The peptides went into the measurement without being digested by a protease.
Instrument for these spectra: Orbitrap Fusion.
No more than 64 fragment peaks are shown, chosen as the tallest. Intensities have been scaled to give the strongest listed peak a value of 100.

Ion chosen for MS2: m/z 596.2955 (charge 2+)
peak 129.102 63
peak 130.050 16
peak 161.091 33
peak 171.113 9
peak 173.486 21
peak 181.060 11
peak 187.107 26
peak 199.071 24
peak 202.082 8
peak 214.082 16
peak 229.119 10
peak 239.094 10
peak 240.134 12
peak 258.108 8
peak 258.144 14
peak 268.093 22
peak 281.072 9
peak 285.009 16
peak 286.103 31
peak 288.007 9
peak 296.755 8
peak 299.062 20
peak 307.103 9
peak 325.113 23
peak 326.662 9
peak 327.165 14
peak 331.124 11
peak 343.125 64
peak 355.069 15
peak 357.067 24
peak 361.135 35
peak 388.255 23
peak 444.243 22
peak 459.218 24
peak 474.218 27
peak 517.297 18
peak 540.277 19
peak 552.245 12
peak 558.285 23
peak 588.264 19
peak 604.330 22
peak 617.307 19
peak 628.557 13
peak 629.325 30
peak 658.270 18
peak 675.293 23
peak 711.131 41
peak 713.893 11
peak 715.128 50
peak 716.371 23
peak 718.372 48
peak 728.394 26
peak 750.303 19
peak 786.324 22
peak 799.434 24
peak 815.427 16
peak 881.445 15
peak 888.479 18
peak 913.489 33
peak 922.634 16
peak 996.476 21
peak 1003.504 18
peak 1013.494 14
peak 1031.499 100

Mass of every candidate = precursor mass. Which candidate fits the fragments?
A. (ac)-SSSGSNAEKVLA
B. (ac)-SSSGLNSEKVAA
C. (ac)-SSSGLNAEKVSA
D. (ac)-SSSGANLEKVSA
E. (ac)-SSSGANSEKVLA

It is B, (ac)-SSSGLNSEKVAA. Totals of matched b and y ions: 3 for A, 12 for B, 7 for C, 3 for D and 3 for E.

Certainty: 99%
Annotation:
130.050,b1
161.091,y2
199.071,b2-18
240.134,SGL-18 internal
258.144,SGL internal
286.103,b3-18
331.124,NSE internal
343.125,b4-18
361.135,b4
388.255,y4
444.243,SEKV internal
459.218,NSEK internal
474.218,b5
517.297,y5
588.264,b6
604.330,y6
658.270,b7-17
675.293,b7
718.372,y7
786.324,b8-18
888.479,y9
1003.504,a10
1013.494,b10-18
1031.499,b10